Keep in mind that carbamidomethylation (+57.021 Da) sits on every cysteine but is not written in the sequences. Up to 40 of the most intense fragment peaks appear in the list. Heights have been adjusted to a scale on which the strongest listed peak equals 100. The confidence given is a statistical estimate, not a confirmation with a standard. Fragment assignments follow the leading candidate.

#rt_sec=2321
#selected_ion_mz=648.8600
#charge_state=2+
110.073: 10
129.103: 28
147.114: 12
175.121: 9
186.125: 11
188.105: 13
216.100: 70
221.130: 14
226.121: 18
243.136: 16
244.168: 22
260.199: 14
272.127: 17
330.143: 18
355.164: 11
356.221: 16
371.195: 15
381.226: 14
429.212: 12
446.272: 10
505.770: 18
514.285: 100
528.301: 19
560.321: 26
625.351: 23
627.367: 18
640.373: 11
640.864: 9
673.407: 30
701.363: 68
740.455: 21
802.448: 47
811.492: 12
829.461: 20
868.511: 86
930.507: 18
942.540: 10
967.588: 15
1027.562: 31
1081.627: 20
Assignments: {"147.114": "y1 +K", "244.168": "y2 +P", "381.226": "y3 +H", "528.301": "y4 +F", "627.367": "y5 +V", "740.455": "y6 +I", "811.492": "y7 +A", "868.511": "y8 +G", "967.588": "y9 +V", "1081.627": "y10 +N", "216.100": "b2 +NT", "330.143": "b3 +N", "429.212": "b4 +V", "129.103": "y1-H2O", "188.105": "a2", "110.073": "H immonium"}
Rank 1: NTNVGAIVFHPK, confident
PTMs: none
Intensity explained: 41%
Cleavages seen: 10 of 11
Protein: U4/U6 small nuclear ribonucleoprotein Prp4 (PRPF4, O43172)
Measured neutral mass: 1295.705 Da
Order not shown by the fragments: N1-T2

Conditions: Organism: Homo sapiens. Dissociation method: HCD.